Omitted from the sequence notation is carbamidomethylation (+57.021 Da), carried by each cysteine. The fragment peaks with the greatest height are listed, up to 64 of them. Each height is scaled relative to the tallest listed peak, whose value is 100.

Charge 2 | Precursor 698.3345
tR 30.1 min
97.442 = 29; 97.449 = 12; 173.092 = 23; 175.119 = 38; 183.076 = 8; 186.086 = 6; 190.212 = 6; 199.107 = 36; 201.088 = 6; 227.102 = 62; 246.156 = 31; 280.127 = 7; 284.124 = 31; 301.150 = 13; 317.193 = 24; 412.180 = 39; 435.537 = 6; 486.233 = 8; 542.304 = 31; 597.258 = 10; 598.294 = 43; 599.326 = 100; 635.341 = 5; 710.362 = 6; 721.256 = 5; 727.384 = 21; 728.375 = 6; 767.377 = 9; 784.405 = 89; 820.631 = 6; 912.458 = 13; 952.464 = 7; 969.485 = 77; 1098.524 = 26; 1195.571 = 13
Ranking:
#1 EAPEGQGQGPQAAR (confident)
Monoisotopic mass: 1394.6539 Da; Precursor error: +0.4 ppm; Matched intensity: 88%; Bond coverage: 11 of 13; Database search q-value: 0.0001; Protein's organism: Mus musculus; Order not fixed by the main ion series: E1-A2, P10-Q11
Ion assignments:
97.442 = 29 (?); 97.449 = 12 (?); 173.092 = 23 (a2); 175.119 = 38 (y1); 183.076 = 8 (b2-H2O); 186.086 = 6 (internal-GQ); 190.212 = 6 (?); 199.107 = 36 (internal-PE-CO); 201.088 = 6 (b2); 227.102 = 62 (internal-PE); 246.156 = 31 (y2); 280.127 = 7 (b3-H2O); 284.124 = 31 (internal-PEG); 301.150 = 13 (?); 317.193 = 24 (y3); 412.180 = 39 (internal-PEGQ); 435.537 = 6 (?); 486.233 = 8 (?); 542.304 = 31 (y5); 597.258 = 10 (internal-PEGQGQ); 598.294 = 43 (y12(2+)); 599.326 = 100 (y6); 635.341 = 5 (?); 710.362 = 6 (y7-NH3); 721.256 = 5 (?); 727.384 = 21 (y7); 728.375 = 6 (?); 767.377 = 9 (y8-NH3); 784.405 = 89 (y8); 820.631 = 6 (?); 912.458 = 13 (y9); 952.464 = 7 (y10-NH3); 969.485 = 77 (y10); 1098.524 = 26 (y11); 1195.571 = 13 (y12)

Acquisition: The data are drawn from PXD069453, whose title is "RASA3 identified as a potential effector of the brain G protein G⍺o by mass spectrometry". Material from Mus musculus was analysed. Sample details: material: whole brain lysate immunoprecipitate; treatment: control IgG IP; extract: gel plug in-gel tryptic digest. The protein sample was treated with trypsin for digestion. The spectra come from Q Exactive Plus, and fragmentation was by HCD.